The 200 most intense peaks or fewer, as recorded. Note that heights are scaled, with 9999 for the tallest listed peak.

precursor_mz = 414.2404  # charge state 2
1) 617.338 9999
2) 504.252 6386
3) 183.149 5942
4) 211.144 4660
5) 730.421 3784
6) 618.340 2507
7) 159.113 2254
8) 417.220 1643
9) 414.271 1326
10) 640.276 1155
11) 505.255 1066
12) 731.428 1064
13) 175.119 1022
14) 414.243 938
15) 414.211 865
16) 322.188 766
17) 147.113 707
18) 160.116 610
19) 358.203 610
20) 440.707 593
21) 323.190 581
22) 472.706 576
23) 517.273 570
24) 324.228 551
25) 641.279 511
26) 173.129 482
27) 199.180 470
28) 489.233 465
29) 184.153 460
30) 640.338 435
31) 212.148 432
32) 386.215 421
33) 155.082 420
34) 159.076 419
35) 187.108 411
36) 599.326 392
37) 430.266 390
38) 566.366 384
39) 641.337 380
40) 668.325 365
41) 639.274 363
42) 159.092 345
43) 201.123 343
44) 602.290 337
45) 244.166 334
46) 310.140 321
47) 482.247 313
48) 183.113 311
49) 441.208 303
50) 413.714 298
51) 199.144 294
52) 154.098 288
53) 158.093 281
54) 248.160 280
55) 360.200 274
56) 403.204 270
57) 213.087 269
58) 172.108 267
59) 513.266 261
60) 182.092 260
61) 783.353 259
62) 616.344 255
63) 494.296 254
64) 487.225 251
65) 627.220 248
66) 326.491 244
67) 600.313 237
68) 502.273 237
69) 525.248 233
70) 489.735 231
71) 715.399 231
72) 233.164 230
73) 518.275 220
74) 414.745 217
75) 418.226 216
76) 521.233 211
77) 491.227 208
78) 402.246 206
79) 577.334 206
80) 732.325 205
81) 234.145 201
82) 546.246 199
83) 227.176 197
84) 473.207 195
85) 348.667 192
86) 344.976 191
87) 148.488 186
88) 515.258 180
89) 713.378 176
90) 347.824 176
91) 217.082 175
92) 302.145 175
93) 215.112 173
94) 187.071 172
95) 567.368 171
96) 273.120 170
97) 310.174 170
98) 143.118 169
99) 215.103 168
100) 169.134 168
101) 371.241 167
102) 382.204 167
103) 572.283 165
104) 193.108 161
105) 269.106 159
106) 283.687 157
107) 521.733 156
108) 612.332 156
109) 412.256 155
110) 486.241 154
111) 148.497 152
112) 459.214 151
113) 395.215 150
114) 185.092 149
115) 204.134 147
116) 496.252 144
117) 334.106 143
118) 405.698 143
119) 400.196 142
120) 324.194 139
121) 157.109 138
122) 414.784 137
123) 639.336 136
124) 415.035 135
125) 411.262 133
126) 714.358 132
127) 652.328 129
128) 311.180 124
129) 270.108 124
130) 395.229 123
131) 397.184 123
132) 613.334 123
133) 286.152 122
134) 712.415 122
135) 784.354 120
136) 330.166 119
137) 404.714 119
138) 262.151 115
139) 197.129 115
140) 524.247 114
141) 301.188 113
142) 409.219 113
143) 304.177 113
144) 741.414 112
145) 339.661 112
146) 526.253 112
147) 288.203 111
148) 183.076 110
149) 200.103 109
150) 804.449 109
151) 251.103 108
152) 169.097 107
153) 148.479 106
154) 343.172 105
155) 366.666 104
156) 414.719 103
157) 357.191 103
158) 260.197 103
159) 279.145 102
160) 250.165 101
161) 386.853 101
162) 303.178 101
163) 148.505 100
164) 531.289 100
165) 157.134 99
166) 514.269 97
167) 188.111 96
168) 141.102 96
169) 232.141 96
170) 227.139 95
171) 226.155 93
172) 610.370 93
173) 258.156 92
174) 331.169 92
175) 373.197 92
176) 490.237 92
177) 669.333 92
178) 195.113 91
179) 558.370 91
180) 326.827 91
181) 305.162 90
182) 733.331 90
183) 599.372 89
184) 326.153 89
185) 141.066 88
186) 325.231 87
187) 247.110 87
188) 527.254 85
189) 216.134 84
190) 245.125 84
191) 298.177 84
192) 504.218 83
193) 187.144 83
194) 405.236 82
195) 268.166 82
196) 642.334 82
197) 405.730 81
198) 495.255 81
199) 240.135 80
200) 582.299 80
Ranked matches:
* PLLSGGAGR (confidence 99%)
Theoretical neutral mass: 826.4661 Da | Explained intensity: 56% | Cleavages seen: 8 of 8 | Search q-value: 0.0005 | Source protein: Protein kinase C binding protein 1 (Zmynd8, Q80Y82) | Neutral mass: 826.466 Da | Order not shown by the fragments: none
Peak annotations: 157.109 y1-H2O+ | 158.093 y1-NH3+ | 173.129 int LS-CO | 175.119 y1+ | 183.113 int LS-H2O | 183.149 a2+ | 184.153 a2+ isotope | 199.180 int LL-CO | 201.123 int LS | 211.144 b2+ | 212.148 b2+ isotope | 215.112 y2-NH3+ | 227.176 int LL | 232.141 y2+ | 273.120 int SGGA | 286.152 y3-NH3+ | 303.178 y3+ | 324.228 b3+ | 325.231 b3+ isotope | 343.172 y4-NH3+ | 360.200 y4+ | 400.196 y5-NH3+ | 405.236 parent-H2O++ | 405.730 parent-NH3++ | 411.262 b4+ | 414.243 parent++ | 414.745 parent++ isotope | 417.220 y5+ | 418.226 y5+ isotope | 486.241 y6-H2O+ | 487.225 y6-NH3+ | 504.252 y6+ | 505.255 y6+ isotope | 599.326 y7-H2O+ | 600.313 y7-NH3+ | 617.338 y7+ | 618.340 y7+ isotope | 712.415 y8-H2O+ | 730.421 y8+ | 731.428 y8+ isotope

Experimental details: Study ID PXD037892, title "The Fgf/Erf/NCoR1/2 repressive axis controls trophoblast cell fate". The sample was prepared from Mus musculus. Recorded for this sample: strain: TSGFP trophoblast stem cell line; material: trophoblast stem cells; genotype: Tbl1x-3xFlag overexpression; treatment: PD0325901; dose: 3 µM; extract: anti-FLAG co-immunoprecipitation of nuclear extract, on-bead digest; method: Orbitrap Fusion Lumos. The enzyme used for digestion was trypsin. Tandem mass spectra were obtained by HCD.